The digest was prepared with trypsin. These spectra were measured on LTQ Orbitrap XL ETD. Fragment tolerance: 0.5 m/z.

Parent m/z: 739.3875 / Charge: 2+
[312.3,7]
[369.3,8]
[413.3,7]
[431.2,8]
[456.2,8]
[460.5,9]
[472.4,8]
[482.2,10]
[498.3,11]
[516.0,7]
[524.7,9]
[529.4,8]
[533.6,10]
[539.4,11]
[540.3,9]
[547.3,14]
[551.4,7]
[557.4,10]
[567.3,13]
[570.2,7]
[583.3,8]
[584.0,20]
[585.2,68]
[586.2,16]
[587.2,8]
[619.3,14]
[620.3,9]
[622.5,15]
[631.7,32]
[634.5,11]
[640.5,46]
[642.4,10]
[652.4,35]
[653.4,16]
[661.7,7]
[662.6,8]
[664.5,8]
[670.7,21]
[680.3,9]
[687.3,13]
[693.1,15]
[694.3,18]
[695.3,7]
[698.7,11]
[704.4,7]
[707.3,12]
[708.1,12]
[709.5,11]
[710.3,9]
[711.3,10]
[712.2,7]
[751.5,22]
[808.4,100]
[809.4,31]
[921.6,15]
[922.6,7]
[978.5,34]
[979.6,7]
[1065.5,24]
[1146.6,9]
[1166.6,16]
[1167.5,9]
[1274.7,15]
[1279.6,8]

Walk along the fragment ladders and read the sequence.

Precursor m/z 739.3875, charge 2+, neutral mass 1476.760 Da.

y-ion ladder, read starting at the C-terminus, from H2O plus a proton (19.018):
y ion 547.3: +528.3 = a gap (residues unknown)
y ion 694.3: +147.0 = tentatively F, or M(+15.99)
y ion 751.5: +57.2 = G
y ion 808.4: +56.9 = G
y ion 921.6: +113.2 = L/I
y ion 978.5: +56.9 = G
y ion 1065.5: +87.0 = S
y ion 1166.6: +101.1 = T
y ion 1279.6: +113.0 = L/I
Difference between MH+ and the last y ion: 198.2 = a gap that could be P + T, or V + V

b series, N-terminal residue first, counted from a proton (1.007):
b ion 312.3: +311.3 = a gap (residues unknown)
b ion 413.3: +101.0 = T
b ion 557.4: +144.1 = a gap that could be G + S
b ion 1146.6: +589.2 = a gap (residues unknown)
b ion 1274.7: +128.1 = K/Q
MH+ less water exceeds the last b ion by 185.1, corresponding to a gap that could be A + N, or G + K/Q

Across the two ladders, b 1146.6 to the complement of y 547.3: 215.1 = a gap that could be K/Q + S, or N + T

Putting the steps together: [198.2]LTSGLGG[147.0][215.1](K/Q)[185.1]. This is not a full sequence. L = Leu or Ile.

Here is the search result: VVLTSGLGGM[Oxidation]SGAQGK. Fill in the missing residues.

The gap of 198.2 is VV, calculated 198.137.
The gap of 147.0 is M[Oxidation], calculated 147.035.
The gap of 215.1 is SGA, calculated 215.091.
The gap of 185.1 is GK, calculated 185.116.
Total: 1476.761 Da calculated, 1476.760 Da from the precursor.

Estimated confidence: 99%
Assignments: 808.4 is y9, 640.5 is y14^2, 652.4 is b7-18, 978.5 is y11, 809.4 is y9 M+1, 1065.5 is y12, 751.5 is y8, 584.0 is y13^2, 694.3 is y7, 1166.6 is y13, 653.4 is b7-18 M+1, 921.6 is y10, 1274.7 is b14, 547.3 is y6, 539.4 is b6-18, 709.5 is b8-18, 642.4 is a7, 557.4 is b6, 533.6 is y12^2, 1167.5 is y13 M+1, 1146.6 is b13, 529.4 is a6, 1279.6 is y14, 472.4 is a5, 922.6 is y10 M+1, 312.3 is b3, 413.3 is b4, 695.3 is y7 M+1, 979.6 is y11 M+1